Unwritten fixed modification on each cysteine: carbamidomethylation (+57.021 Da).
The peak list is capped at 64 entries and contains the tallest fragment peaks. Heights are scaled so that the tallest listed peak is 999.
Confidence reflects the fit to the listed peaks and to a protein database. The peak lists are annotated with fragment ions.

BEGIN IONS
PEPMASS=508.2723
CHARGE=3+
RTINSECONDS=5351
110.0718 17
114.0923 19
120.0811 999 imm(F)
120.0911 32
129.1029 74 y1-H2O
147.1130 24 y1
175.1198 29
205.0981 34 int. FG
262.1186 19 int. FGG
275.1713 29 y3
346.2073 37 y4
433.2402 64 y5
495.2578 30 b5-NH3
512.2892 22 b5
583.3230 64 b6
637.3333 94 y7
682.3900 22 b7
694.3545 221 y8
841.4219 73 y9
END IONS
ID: QNVVAAVFGGFSAGAK
Estimated probability: 99%
Mods: none; Elemental formula: C69H107N19O20; Matched intensity: 95%; Backbone bonds with an ion: 9 of 15; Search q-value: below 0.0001

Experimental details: The sample was prepared from Microbacterium sp. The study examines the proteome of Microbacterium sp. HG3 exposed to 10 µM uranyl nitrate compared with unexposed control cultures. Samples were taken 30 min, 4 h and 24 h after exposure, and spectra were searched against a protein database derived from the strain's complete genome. Experimental condition: strain: HG3. Protease for the digest: trypsin. The mass spectrometer was Q Exactive HF.